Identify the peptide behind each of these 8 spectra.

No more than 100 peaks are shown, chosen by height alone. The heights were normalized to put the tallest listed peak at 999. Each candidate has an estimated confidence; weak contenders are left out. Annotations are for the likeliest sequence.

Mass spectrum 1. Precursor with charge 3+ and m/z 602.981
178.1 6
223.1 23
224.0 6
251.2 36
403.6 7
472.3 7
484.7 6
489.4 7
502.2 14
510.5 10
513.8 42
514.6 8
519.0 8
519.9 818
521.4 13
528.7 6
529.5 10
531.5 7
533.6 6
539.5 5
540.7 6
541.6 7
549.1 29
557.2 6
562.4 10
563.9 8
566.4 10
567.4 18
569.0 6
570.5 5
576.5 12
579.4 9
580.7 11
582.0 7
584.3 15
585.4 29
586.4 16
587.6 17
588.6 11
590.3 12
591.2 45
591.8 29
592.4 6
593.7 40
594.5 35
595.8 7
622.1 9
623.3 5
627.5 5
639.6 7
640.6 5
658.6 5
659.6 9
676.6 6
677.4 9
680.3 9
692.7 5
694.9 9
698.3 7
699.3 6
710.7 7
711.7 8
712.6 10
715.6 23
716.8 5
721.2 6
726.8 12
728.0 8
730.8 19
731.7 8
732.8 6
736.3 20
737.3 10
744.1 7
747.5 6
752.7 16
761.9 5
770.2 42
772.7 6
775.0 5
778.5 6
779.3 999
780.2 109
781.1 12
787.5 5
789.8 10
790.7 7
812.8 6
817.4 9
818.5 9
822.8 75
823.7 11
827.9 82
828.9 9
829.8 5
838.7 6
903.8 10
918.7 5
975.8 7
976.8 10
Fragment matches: 779.3 y13^2, 519.9 y13^3, 251.2 b2 +YS, 223.1 a2
First choice: YSPTNLEHLLESYLK
Est. probability: 0.90
PTMs: none
Formula: C83H127N19O26
Cleavages seen: 1 of 14
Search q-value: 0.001

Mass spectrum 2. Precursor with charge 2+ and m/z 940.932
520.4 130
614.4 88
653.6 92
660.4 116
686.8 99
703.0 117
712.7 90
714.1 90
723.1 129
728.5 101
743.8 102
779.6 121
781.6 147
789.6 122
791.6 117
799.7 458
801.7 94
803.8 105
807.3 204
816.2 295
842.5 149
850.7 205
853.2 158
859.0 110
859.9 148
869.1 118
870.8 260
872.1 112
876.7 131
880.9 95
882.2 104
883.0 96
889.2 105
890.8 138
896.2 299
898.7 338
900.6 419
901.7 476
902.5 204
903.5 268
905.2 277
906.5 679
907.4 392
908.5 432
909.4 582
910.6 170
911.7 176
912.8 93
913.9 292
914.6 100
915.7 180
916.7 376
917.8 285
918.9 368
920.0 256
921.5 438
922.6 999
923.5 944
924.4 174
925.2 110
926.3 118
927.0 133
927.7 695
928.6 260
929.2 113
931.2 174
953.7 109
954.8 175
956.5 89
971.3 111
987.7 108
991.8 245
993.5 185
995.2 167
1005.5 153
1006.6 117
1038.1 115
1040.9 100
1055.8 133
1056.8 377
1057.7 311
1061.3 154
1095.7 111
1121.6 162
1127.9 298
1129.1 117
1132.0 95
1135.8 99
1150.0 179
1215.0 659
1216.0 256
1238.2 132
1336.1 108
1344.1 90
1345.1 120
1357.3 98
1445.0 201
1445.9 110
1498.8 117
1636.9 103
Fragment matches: 712.7 y6, 799.7 y7 +S, 870.8 y8 +A, 927.7 y9 +G, 1056.8 y10 +E, 1127.9 y11 +A, 1215.0 y12 +S, 1445.0 y14 +TE, 723.1 y14^2, 816.2 y16^2 +GE, 859.9 y17^2 +S, 1498.8 b15, 781.6 y7-H2O, 520.4 b5-H2O, 928.6 y9 isotope, 1057.7 y10 isotope, 1216.0 y12 isotope, 1445.9 y14 isotope
First choice: YSGETESAEGASESLHVK
Est. probability: 0.99
PTMs: none
Formula: C78H121N21O33
Cleavages seen: 11 of 17
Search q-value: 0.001

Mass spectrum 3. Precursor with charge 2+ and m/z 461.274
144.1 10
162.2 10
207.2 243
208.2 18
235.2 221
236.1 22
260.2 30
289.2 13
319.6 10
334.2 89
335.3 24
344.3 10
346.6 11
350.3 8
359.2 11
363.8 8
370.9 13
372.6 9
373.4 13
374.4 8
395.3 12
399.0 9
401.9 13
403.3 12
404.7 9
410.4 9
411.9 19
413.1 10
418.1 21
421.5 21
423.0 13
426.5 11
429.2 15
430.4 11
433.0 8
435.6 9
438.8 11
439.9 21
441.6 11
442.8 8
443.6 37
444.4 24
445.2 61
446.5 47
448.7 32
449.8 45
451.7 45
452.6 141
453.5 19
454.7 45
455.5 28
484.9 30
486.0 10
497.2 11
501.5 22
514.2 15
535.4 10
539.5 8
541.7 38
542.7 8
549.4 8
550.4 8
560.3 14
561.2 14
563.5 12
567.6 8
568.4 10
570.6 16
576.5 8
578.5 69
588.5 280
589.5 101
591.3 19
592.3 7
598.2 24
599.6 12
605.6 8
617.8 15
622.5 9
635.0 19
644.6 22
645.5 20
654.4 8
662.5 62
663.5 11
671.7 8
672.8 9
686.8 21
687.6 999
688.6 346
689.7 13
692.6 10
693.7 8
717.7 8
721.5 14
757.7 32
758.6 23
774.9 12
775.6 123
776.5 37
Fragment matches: 260.2 y2 +LK, 501.5 y4 +QL, 588.5 y5 +S, 687.6 y6 +V, 235.2 b2 +SF, 334.2 b3 +V, 662.5 b6 +SQL, 775.6 b7 +L, 644.6 b6-H2O, 757.7 b7-H2O, 207.2 a2, 452.6 precursor-H2O^2, 589.5 y5 isotope, 663.5 b6 isotope, 688.6 y6 isotope, 776.5 b7 isotope
First choice: SFVSQLLK
Est. probability: 0.99
PTMs: none
Formula: C43H72N10O12
Cleavages seen: 5 of 7
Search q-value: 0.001

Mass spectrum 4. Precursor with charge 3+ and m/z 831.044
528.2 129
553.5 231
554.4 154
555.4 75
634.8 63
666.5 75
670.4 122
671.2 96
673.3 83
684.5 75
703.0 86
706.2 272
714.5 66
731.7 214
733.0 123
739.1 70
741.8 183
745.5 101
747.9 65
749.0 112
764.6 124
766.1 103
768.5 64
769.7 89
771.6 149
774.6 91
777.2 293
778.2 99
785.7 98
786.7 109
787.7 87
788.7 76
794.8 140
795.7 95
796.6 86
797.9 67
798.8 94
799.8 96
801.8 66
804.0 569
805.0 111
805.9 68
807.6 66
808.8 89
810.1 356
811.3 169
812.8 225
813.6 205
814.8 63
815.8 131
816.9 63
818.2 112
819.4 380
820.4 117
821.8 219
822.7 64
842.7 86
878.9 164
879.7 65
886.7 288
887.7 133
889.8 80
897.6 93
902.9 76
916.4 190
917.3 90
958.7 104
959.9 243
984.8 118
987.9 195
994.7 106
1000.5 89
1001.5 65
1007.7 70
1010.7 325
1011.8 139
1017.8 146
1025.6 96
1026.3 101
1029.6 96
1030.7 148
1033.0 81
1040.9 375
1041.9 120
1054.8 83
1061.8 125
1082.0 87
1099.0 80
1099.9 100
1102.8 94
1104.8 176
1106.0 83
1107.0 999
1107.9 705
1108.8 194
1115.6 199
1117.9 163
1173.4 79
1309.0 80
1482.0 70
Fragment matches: 764.6 y6, 749.0 y13^2
First choice: EKLM[Oxidation]YQWANSDDDDSRLNFK
Est. probability: 0.90
PTMs: oxidation on M4
Formula: C107H159N29O38S
Cleavages seen: 2 of 19
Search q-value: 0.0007

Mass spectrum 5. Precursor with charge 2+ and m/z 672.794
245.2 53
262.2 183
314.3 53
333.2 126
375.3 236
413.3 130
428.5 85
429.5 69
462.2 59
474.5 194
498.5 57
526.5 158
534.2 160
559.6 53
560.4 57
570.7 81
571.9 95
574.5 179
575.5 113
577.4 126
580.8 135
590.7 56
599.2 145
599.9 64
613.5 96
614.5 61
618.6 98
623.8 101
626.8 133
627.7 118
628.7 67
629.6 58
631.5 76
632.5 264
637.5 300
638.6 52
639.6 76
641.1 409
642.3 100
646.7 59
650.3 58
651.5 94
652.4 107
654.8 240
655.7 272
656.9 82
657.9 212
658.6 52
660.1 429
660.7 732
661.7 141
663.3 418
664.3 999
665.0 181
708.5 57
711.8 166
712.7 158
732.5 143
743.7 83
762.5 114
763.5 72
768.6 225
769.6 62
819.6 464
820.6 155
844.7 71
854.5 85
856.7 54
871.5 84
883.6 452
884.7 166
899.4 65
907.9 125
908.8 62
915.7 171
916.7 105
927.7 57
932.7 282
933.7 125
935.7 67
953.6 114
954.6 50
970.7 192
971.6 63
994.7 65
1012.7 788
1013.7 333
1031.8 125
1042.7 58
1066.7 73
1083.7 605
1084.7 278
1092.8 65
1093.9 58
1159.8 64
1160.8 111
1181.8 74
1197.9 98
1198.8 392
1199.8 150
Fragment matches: 375.3 y3 +LDK, 474.5 y4 +V, 637.5 y5 +Y, 768.6 y6 +M, 883.6 y7 +D, 1012.7 y8 +E, 1083.7 y9 +A, 1197.9 y10 +N, 333.2 b3 +M[Oxidation]NA, 462.2 b4 +E, 577.4 b5 +D, 708.5 b6 +M, 871.5 b7 +Y, 970.7 b8 +V, 1198.8 b10 +LD, 994.7 y8-H2O, 560.4 b5-NH3, 854.5 b7-NH3, 953.6 b8-NH3, 262.2 b2 or y2, 664.3 precursor-H2O^2, 638.6 y5 isotope, 769.6 y6 isotope, 884.7 y7 isotope, 954.6 b8-NH3 isotope, 971.6 b8 isotope, 1013.7 y8 isotope, 1084.7 y9 isotope, 1199.8 b10 isotope
First choice: M[Oxidation]NAEDMYVLDK
Est. probability: 0.99
PTMs: oxidation on M1
Formula: C56H89N13O21S2
Cleavages seen: 9 of 10
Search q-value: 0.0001

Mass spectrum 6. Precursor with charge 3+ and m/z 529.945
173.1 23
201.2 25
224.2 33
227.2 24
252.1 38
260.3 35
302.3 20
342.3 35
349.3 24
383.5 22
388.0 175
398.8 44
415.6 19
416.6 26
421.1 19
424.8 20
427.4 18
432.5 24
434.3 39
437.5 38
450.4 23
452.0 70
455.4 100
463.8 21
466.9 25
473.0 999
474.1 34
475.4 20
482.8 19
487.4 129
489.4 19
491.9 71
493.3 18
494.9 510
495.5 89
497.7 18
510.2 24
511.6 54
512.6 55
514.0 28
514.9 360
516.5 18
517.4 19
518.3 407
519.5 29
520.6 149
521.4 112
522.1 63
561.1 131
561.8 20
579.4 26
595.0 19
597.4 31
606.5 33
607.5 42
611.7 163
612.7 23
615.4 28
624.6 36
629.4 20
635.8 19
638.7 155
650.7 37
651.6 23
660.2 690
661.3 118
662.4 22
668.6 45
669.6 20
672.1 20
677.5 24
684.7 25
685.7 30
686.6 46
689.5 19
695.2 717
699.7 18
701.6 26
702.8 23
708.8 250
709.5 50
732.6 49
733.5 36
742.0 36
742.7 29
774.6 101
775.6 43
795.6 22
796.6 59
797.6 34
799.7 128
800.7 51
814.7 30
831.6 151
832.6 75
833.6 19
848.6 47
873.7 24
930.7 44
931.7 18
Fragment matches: 475.4 y4, 774.6 y7 +PAM, 388.0 y7^2, 487.4 y9^2 +AK, 561.1 y10^2 +F, 611.7 y11^2 +T, 660.2 y12^2 +P, 708.8 y13^2 +P, 473.0 y13^3, 173.1 b2 +DG, 615.4 b6, 775.6 y7 isotope
First choice: DGPPTFAKPAMTINK
Est. probability: 0.99
PTMs: none
Formula: C71H114N18O21S
Cleavages seen: 7 of 14
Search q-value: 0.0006

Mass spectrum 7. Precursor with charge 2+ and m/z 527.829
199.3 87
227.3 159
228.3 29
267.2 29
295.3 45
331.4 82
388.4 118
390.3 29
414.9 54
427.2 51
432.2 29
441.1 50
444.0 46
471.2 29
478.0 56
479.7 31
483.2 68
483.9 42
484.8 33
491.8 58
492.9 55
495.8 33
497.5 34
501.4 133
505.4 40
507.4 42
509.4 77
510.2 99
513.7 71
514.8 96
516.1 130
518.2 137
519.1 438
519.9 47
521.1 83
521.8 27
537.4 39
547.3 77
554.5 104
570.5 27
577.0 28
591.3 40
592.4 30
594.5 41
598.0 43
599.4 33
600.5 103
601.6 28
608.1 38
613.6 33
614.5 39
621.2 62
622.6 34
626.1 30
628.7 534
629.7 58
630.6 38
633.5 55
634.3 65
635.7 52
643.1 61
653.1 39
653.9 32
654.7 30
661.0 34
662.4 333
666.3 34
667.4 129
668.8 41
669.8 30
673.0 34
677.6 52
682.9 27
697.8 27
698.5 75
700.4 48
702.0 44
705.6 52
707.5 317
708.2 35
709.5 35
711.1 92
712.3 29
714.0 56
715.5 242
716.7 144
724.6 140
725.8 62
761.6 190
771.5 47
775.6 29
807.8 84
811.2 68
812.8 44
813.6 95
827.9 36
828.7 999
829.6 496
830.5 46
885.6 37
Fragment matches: 331.4 y3 +SPK, 388.4 y4 +G, 501.4 y5 +I, 600.5 y6 +V, 715.5 y7 +D, 828.7 y8 +I, 227.3 b2 +LI, 554.5 b5 +IDV, 667.4 b6 +I, 724.6 b7 +G, 199.3 a2, 519.1 precursor-H2O^2, 601.6 y6 isotope, 716.7 y7 isotope, 725.8 b7 isotope, 829.6 y8 isotope
First choice: LIIDVIGSPK
Est. probability: 0.99
PTMs: none
Formula: C49H87N11O14
Cleavages seen: 6 of 9
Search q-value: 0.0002

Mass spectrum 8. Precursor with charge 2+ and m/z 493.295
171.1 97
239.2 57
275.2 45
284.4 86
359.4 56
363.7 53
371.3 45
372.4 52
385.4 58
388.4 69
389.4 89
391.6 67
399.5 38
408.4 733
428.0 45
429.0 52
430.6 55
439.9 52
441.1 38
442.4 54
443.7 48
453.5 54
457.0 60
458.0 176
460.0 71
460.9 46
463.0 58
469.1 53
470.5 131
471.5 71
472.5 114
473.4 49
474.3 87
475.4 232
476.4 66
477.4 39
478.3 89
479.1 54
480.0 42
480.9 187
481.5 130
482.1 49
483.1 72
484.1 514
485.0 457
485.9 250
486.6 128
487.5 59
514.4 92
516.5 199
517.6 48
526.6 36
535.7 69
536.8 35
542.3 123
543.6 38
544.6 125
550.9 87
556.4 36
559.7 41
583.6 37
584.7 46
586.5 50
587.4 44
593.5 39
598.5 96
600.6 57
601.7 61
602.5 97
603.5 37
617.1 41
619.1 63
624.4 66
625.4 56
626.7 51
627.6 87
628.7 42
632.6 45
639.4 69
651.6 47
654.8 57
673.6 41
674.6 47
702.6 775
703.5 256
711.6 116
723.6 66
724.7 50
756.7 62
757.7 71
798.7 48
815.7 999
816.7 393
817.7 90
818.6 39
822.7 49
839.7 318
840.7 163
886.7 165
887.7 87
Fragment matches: 388.4 y3 +LQK, 516.5 y4 +Q, 702.6 y5 +W, 815.7 y6 +L, 408.4 y6^2, 886.7 y7 +A, 171.1 b2 +VA, 284.4 b3 +L, 470.5 b4 +W, 598.5 b5 +Q, 711.6 b6 +L, 839.7 b7 +Q, 798.7 y6-NH3, 822.7 b7-NH3, 484.1 precursor-H2O^2, 517.6 y4 isotope, 703.5 y5 isotope, 816.7 y6 isotope, 840.7 b7 isotope, 887.7 y7 isotope
First choice: VALWQLQK
Est. probability: 0.99
PTMs: none
Formula: C47H76N12O11
Cleavages seen: 7 of 7
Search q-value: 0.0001

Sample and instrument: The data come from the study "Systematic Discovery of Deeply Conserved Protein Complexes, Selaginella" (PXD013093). The sample is from Selaginella moellendorffii. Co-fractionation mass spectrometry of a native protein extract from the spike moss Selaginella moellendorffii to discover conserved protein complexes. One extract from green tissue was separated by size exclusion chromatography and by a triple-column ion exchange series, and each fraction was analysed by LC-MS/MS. The proteins had been digested by trypsin. The experiment used Orbitrap Fusion Lumos as its mass spectrometer. Fragment m/z values are accurate only to about 0.5.